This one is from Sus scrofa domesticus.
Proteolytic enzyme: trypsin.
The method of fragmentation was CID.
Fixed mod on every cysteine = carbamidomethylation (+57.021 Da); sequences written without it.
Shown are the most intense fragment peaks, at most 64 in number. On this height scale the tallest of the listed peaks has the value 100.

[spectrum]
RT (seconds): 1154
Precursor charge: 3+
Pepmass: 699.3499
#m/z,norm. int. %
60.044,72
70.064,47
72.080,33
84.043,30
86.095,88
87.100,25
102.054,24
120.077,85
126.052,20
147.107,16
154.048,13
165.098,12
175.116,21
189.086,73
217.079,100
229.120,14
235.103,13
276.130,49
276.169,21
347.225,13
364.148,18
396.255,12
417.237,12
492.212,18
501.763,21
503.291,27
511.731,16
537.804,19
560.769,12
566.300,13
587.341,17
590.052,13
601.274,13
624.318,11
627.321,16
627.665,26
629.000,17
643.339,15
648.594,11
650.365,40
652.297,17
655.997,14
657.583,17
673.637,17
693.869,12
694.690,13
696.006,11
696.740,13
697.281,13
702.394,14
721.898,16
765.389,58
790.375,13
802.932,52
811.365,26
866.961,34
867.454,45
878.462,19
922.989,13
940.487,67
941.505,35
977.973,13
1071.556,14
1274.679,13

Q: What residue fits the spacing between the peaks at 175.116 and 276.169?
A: Measured gap 101.053 versus residue mass 101.048: a match to threonine (T).

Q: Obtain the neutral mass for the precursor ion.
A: A neutral mass of 2095.028 Da follows from (m/z − 1.00728) × 3.

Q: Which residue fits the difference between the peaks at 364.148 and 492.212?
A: A gap of 128.064 fits glutamine (Q), residue mass 128.059.

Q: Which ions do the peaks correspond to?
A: {"b2+": 217.079, "immonium L/I": 86.095, "immonium F": 120.077, "a2+": 189.086, "a1+": 60.044, "y16++": 940.487, "y6+": 765.389, "y14++": 802.932, "int. FQ": 276.130, "immonium P": 70.064, "y5+": 650.365, "y15++": 866.961, "immonium V": 72.080, "immonium E-H2O": 84.043, "y4+": 503.291, "b6+": 811.365, "immonium E": 102.054, "y2+": 276.169, "y1+": 175.116, "y9++": 537.804, "y7+": 878.462, "b4+": 492.212, "b3+": 364.148, "b9++": 511.731, "y12++": 643.339, "y10++": 566.300, "b11-NH3++": 601.274}

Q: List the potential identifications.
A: SEFQYRPGGPVIDFLNTR
ID confidence: 0.99

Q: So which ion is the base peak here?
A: The identity of the m/z 217.079 peak is b2+: the first 2 residues (SE), charge 1+.

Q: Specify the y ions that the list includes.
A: y1, y2, y4, y5, y6, y7, y9, y10, y12, y14, y15 and y16.